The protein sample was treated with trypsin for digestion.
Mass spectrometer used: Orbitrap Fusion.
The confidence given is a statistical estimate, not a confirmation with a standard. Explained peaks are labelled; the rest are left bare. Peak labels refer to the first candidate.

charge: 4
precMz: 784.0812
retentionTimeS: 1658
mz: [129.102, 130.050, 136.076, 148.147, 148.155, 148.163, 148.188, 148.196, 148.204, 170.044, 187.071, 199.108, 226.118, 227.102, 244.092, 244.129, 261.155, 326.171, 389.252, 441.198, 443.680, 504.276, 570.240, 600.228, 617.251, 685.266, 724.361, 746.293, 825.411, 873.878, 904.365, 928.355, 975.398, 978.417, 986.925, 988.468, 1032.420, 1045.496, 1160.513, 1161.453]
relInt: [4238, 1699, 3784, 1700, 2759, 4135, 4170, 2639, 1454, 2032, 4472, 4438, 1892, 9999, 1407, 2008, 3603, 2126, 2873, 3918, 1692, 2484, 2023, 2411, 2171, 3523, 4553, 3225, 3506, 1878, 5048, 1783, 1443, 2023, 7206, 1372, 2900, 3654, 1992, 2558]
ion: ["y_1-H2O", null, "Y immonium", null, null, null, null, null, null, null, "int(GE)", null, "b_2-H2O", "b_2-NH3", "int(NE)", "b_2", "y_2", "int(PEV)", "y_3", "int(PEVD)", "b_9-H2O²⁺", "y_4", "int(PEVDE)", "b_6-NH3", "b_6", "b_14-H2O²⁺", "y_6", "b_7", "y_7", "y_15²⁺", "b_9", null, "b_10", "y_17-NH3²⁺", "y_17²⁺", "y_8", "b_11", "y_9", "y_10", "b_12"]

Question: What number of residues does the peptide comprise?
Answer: 29 residues long.

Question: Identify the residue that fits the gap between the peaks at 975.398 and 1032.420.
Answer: Gap: 57.022 | Match: glycine (G) | Residue mass: 57.021

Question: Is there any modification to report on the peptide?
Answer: Yes. Modification(s): deamidation on N20.

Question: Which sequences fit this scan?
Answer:
* KDDSGNETGAGEPEVDEDQN[Deamidated]GYTGYDKNK | good

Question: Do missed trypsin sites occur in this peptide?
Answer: 2 missed: after K1 and K27.

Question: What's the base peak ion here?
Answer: Assignment for m/z 227.102: b_2-NH3, i.e. the first 2 residues (KD), charge 1+ after loss of ammonia.